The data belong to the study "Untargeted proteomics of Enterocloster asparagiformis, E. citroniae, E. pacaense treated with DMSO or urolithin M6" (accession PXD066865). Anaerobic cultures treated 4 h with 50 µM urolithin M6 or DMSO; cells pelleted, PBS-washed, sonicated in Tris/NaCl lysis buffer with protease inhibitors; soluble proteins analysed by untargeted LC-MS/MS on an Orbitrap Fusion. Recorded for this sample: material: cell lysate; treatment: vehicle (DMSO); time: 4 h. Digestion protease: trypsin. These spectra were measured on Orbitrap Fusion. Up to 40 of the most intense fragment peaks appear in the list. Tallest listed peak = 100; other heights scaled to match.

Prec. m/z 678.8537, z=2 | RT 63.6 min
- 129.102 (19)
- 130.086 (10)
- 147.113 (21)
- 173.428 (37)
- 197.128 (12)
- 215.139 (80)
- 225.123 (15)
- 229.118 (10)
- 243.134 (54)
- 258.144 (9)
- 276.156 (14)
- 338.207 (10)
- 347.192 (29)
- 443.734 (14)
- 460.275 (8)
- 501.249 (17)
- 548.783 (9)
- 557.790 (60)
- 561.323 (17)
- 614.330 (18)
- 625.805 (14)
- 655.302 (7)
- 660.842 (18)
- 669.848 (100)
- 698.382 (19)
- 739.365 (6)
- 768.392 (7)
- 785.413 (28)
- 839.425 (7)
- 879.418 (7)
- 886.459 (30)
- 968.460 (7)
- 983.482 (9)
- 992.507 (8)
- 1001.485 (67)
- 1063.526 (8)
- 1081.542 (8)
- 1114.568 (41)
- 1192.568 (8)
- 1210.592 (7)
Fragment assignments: 129.102 (y1-H2O), 130.086 (y1-NH3), 147.113 (y1), 215.139 (a2), 225.123 (b2-H2O), 229.118 (internal-LD), 243.134 (b2), 258.144 (y2-H2O), 276.156 (y2), 338.207 (b3-H2O), 347.192 (y3), 443.734 (y8^2), 460.275 (y4), 501.249 (y9^2), 548.783 (y10-H2O^2), 557.790 (y10^2), 561.323 (y5), 614.330 (y11^2), 669.848 (parent-H2O^2), 698.382 (y6), 768.392 (y7-NH3), 785.413 (y7), 879.418 (b8-H2O), 886.459 (y8), 983.482 (y9-H2O), 992.507 (b9-H2O), 1001.485 (y9), 1081.542 (b10), 1114.568 (y10), 1210.592 (b11)
Peptide candidates:
1) ELLDTSHTIAEK	0.99
Calculated monoisotopic mass: 1355.6933 Da
Precursor error: -0.3 ppm
Share of listed intensity explained: 86%
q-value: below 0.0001
Order taken from the database: none